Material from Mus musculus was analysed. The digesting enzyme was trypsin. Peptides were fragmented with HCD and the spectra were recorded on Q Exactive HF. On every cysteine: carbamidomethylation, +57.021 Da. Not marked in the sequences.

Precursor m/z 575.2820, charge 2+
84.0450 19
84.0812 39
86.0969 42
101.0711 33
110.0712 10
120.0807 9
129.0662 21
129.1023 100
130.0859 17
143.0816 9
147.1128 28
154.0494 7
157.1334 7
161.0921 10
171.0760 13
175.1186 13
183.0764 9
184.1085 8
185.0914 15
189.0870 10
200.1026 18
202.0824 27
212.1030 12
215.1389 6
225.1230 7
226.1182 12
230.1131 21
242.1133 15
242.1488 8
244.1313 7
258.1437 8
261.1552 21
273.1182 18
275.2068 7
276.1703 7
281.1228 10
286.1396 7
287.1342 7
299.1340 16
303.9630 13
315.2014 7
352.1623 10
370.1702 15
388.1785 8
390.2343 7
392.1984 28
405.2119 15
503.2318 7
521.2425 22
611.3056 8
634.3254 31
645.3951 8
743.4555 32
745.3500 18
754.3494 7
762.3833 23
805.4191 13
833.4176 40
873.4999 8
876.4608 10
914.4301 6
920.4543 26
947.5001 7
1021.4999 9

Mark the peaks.
129.1023 y1-H2O | 86.0969 immonium L/I | 833.4176 y7 | 84.0812 immonium K-NH3 | 101.0711 a2 | 634.3254 y5 | 392.1984 y3 | 147.1128 y1 | 920.4543 y8 | 762.3833 y6 | 521.2425 y4 | 261.1552 y2 | 129.0662 b2 | 230.1131 b3 | 84.0450 immonium E-H2O | 745.3500 y6-NH3 | 200.1026 internal AQ | 130.0859 y1-NH3 | 299.1340 b4-H2O | 370.1702 b5-H2O | 171.0760 internal TS-H2O | 212.1030 b3-H2O | 161.0921 internal TS-CO | 189.0870 internal TS | 1021.4999 y9 | 388.1785 b5 | 611.3056 b7-H2O | 242.1488 internal QI | 287.1342 internal SAQ | 503.2318 y4-H2O | 244.1313 y2-NH3

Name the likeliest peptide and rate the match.
GATSAQIEMNK, 99%

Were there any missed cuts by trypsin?
No site was missed.

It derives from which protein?
Myosin-2 (Myh2, G3UW82), residues 1162 to 1172; it is shared, with other genes numbering 3.

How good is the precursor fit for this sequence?
Against the calculated m/z of 575.2821, the error is -0.1 ppm.

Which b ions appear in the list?
b2, b3 and b5.